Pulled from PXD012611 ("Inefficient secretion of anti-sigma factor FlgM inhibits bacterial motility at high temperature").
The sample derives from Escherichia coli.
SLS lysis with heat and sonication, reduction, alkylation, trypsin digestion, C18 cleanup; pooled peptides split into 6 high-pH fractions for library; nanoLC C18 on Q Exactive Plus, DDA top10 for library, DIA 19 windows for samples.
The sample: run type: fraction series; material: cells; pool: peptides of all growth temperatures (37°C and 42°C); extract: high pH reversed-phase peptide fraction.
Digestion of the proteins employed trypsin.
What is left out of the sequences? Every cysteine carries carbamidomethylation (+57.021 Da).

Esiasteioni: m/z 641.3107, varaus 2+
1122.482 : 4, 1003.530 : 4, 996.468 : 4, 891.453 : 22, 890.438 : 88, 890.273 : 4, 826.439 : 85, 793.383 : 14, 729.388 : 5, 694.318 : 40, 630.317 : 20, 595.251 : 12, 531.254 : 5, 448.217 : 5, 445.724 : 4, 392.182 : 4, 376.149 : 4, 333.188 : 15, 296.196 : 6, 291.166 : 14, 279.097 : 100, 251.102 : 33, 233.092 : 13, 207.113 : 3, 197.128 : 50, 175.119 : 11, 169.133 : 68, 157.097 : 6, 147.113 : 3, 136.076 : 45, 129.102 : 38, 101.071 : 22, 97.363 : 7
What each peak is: 136.076 imm(Y), 169.133 int. PV-CO, 175.119 y1, 197.128 int. PV, 251.102 a2, 279.097 b2, 296.196 int. PVV, 333.188 y3, 392.182 b3, 445.724 y8²⁺, 448.217 y4, 531.254 y5-CH4SO, 595.251 y5, 630.317 y6-CH4SO, 694.318 y6, 729.388 y7-CH4SO, 793.383 y7, 826.439 y8-CH4SO, 890.438 y8, 1003.530 y9
Match: YDIPVVM(ox)DSAR (almost certain)
Modified residues: oxidation on M7; Molecular formula: C55H88N14O19S; Mass error: -0.2 ppm; Bonds covered: 8 of 10; Protein match: Tryptophanase (tnaA, Q8XB34); Protein positions: 220-230; Observed mass: 1280.607 Da